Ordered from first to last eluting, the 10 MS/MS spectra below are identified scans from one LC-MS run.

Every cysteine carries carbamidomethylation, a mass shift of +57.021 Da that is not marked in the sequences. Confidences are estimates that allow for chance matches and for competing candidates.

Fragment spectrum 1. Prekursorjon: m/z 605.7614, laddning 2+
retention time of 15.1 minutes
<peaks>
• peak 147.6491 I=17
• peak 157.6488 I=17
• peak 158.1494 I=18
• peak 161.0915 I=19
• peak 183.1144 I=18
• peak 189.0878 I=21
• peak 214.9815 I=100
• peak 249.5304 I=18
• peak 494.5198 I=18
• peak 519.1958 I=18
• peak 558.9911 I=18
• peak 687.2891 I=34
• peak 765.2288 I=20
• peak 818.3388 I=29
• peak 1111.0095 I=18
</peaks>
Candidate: HHDEPAMVTSS - probable, 90%
Calculated mass: 1209.5084 Da | Cleavages seen: 3 of 10 | Source protein: Probable cytochrome c oxidase subunit 1 (ctaD, P9WP71) | Stretches of unproven order: H1-E4, P5-A6, V8-S11
Peaks accounted for:
519.1958,b4
687.2891,b6
818.3388,b7

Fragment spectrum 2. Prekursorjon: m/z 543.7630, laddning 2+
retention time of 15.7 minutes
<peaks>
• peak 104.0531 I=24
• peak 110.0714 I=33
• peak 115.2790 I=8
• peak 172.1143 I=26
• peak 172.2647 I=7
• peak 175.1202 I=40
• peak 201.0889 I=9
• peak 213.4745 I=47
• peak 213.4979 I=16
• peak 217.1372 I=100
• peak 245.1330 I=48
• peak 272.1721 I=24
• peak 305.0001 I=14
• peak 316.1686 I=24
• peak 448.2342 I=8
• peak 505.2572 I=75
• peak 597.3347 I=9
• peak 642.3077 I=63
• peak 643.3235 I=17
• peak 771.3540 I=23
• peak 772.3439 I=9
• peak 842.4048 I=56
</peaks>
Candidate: MLAEHGMAAR - secure, 99%
Calculated mass: 1085.5110 Da | Cleavages seen: 6 of 9 | Source protein: Coproheme decarboxylase (chdC, P9WL45) | Stretches of unproven order: M1-L2, M7-A9
Peaks accounted for:
175.1202,y1
448.2342,y4
505.2572,y5
642.3077,y6
771.3540,y7
842.4048,y8
245.1330,b2
316.1686,b3
217.1372,a2
201.0889,internal AE
104.0531,immonium M
110.0714,immonium H

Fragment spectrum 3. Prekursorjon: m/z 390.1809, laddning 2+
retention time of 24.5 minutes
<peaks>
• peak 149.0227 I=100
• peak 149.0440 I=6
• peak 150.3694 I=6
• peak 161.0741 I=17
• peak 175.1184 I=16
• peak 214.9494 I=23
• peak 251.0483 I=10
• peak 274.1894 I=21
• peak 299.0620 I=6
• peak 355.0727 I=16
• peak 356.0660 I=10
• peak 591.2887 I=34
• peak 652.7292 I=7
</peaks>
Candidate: GMGMEVR - secure, 98%
Calculated mass: 778.3466 Da | Cleavages seen: 3 of 6 | Stretches of unproven order: G1-M2, G3-E5
Peaks accounted for:
175.1184,y1
274.1894,y2
591.2887,y5
161.0741,a2

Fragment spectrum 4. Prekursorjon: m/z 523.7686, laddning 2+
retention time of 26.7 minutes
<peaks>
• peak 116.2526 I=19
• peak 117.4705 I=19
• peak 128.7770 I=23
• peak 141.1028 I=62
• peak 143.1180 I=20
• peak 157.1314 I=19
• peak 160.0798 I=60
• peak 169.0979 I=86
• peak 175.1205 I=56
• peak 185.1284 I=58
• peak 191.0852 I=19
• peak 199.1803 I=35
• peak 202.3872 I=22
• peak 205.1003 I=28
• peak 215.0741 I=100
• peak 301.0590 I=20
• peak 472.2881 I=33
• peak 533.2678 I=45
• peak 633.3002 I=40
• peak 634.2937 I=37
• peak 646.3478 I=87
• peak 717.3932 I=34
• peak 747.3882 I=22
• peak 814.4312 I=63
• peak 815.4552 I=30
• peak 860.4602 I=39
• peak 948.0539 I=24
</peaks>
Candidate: MTPALSVGDR - secure, 99%
Calculated mass: 1045.5226 Da | Cleavages seen: 5 of 9 | Source protein: D-amino-acid oxidase (dao, P9WP27) | Stretches of unproven order: M1-T2, S6-D9
Peaks accounted for:
175.1205,y1
533.2678,y5
646.3478,y6
717.3932,y7
814.4312,y8
205.1003,a2

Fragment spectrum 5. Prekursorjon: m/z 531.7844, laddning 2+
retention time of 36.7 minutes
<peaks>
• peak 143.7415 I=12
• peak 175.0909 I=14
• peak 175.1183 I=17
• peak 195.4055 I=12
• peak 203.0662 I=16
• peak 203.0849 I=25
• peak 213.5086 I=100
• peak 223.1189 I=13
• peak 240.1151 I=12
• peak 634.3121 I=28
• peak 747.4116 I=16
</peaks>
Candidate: AMILTAEGTR - probable, 90%
Calculated mass: 1061.5539 Da | Cleavages seen: 4 of 9 | Source protein: Uncharacterized protein Rv1488 (Rv1488, P9WPR9) | Stretches of unproven order: A1-M2, T5-T9
Peaks accounted for:
175.1183,y1
634.3121,y6
747.4116,y7
203.0849,b2
175.0909,a2

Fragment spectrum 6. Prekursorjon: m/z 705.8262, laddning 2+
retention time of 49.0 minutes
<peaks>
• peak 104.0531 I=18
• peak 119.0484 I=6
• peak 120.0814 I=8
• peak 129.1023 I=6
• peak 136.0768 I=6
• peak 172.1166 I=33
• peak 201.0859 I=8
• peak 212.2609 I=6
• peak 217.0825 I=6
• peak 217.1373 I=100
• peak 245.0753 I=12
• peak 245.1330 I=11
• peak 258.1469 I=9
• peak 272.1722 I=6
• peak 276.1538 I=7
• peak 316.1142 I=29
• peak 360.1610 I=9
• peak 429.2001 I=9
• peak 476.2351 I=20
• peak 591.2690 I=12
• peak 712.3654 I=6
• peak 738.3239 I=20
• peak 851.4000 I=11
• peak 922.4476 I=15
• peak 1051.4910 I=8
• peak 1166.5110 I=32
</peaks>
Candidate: MIDEALFDAEEK - secure, 99%
Calculated mass: 1409.6384 Da | Cleavages seen: 8 of 11 | Source protein: Ribosome-recycling factor (frr, P9WGY1) | Stretches of unproven order: M1-I2, A9-E10, E11-K12
Peaks accounted for:
276.1538,y2
476.2351,y4
591.2690,y5
738.3239,y6
851.4000,y7
922.4476,y8
1051.4910,y9
1166.5110,y10
245.1330,b2
360.1610,b3
129.1023,y1-H2O
258.1469,y2-H2O
217.1373,a2
201.0859,internal EA
217.0825,internal DE-CO
245.0753,internal DE
316.1142,internal DEA
104.0531,immonium M
120.0814,immonium F

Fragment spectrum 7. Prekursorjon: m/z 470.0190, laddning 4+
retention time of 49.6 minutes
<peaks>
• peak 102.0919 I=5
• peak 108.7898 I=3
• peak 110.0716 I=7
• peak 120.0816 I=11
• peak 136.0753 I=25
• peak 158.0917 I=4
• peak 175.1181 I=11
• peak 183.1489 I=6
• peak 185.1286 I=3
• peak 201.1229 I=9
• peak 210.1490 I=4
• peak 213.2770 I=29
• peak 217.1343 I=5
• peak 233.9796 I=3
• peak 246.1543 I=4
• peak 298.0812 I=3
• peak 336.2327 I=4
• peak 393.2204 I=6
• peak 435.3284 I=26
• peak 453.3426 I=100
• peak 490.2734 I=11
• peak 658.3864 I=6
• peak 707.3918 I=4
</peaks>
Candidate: RPAVPHLVSLPGYPFAR - probable, 90%
Calculated mass: 1876.0472 Da | Cleavages seen: 4 of 16 | Source protein: Phenolphthiocerol/phthiocerol polyketide synthase subunit E (ppsE, P9WQE1) | Stretches of unproven order: R1-Y13
Peaks accounted for:
175.1181,y1
246.1543,y2
393.2204,y3
490.2734,y4
158.0917,y1-NH3
110.0716,immonium H
120.0816,immonium F
136.0753,immonium Y

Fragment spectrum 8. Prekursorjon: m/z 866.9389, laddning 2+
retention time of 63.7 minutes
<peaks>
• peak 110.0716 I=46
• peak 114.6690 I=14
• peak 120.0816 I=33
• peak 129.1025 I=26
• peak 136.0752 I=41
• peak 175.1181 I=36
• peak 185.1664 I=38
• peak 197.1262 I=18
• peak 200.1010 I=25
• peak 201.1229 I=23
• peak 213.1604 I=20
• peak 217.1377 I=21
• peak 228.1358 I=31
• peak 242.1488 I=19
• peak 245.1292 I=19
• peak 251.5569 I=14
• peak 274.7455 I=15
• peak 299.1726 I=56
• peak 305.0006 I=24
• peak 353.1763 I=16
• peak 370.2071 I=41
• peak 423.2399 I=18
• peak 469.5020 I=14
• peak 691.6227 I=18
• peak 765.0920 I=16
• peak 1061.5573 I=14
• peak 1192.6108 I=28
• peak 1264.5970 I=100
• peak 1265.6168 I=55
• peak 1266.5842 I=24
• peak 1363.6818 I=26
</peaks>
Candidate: VQAAVPFYGVYDFTR - probable, 90%
Calculated mass: 1731.8621 Da | Cleavages seen: 6 of 14 | Source protein: Probable carboxylic ester hydrolase LipM (lipM, Q50681) | Stretches of unproven order: V1-Q2, P6-D12, F13-T14
Peaks accounted for:
175.1181,y1
423.2399,y3
1264.5970,y10
1363.6818,y11
228.1358,b2
299.1726,b3
370.2071,b4
353.1763,b4-NH3
242.1488,internal AAV
245.1292,internal PF
120.0816,immonium F
136.0752,immonium Y

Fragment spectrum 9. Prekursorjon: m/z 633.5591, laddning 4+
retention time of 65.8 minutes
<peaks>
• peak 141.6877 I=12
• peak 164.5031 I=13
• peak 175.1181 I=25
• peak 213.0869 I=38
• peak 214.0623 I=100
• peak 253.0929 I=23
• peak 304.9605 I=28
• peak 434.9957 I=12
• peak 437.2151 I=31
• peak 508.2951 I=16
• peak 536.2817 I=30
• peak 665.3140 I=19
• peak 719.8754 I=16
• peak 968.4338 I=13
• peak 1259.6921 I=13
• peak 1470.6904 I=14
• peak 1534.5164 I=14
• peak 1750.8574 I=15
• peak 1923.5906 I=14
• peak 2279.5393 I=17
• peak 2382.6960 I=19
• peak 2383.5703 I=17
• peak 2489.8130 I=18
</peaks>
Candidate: HDLAVETDPDLIESANFFEGRR - probable, 90%
Calculated mass: 2530.2088 Da | Cleavages seen: 5 of 21 | Source protein: Uncharacterized protein Rv0525 (Rv0525, O06391) | Stretches of unproven order: H1-D2, L3-A4, E6-D10, L11-R21
Peaks accounted for:
175.1181,y1
719.8754,y12++
253.0929,b2
437.2151,b4
536.2817,b5

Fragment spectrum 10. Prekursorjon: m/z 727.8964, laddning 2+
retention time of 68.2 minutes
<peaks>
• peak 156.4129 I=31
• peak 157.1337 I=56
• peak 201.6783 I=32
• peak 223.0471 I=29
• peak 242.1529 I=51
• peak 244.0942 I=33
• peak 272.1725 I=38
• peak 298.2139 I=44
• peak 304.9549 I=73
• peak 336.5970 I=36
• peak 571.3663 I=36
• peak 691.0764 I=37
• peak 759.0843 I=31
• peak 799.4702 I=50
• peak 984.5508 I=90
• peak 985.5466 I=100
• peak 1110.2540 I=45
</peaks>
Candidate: ALGADDIIDTVVPR - probable, 90%
Calculated mass: 1453.7777 Da | Cleavages seen: 4 of 13 | Source protein: Uncharacterized FAD-linked oxidoreductase Rv2280 (Rv2280, P9WIT1) | Stretches of unproven order: A1-G3, A4-I7, I8-D9, T10-V12, P13-R14
Peaks accounted for:
272.1725,y2
571.3663,y5
799.4702,y7
242.1529,b3
157.1337,a2
244.0942,internal GAD

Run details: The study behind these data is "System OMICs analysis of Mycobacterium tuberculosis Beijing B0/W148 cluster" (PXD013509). The sample was obtained from Mycobacterium tuberculosis. Cells grown statically in Middlebrook 7H9 with OADC, bead-beating lysis, SDS/DTT, 1D SDS-PAGE, in-gel trypsin digestion (fractionated or total load), C18 cleanup; nano-LC C18 with Q Exactive HF, data-dependent top-25 HCD. Experimental condition: material: cells; medium: Middlebrook 7H9 with OADC; extract: whole-cell lysate, in-gel trypsin digest. Digestion was done with trypsin.